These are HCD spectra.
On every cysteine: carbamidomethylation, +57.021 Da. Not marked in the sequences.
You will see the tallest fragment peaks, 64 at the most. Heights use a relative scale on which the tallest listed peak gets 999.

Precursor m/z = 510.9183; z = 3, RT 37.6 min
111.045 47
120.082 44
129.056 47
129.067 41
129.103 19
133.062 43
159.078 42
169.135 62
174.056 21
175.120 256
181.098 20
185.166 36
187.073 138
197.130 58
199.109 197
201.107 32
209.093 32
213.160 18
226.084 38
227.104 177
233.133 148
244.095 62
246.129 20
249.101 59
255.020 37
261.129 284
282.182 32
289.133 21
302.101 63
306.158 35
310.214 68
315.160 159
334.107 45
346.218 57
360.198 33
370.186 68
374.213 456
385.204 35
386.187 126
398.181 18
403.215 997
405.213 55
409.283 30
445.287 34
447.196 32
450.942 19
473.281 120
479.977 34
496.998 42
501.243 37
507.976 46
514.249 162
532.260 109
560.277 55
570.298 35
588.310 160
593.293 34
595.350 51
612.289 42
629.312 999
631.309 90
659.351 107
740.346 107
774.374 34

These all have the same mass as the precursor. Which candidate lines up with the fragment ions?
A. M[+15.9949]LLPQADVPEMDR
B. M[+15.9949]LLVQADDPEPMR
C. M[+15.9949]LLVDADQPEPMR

Pick C, M[+15.9949]LLVDADQPEPMR. Matched b and y ion counts: 3 for A, 9 for B and 12 for C.

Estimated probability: 0.99
Peak identities:
  159.08 internal-DA-CO
  175.12 y1
  185.17 internal-LV-CO
  187.07 internal-DA
  197.13 b2-CH4SO
  199.11 internal-PE-CO
  209.09 internal-PE-H2O
  213.16 internal-LV
  227.10 internal-PE
  233.13 a2
  244.10 internal-DQ
  261.13 b2
  289.13 y2-NH3
  302.10 internal-DAD
  306.16 y2
  310.21 b3-CH4SO
  315.16 y5²⁺
  346.22 a3
  370.19 y6-H2O²⁺
  374.21 b3
  385.20 y3-H2O
  386.19 y3-NH3
  403.22 y3
  409.28 b4-CH4SO
  445.29 a4
  473.28 b4
  514.25 y4-H2O
  532.26 y4
  570.30 b5-H2O
  588.31 b5
  595.35 b6-CH4SO
  612.29 y5-NH3
  629.31 y5
  659.35 b6
  740.35 y6-NH3
  774.37 b7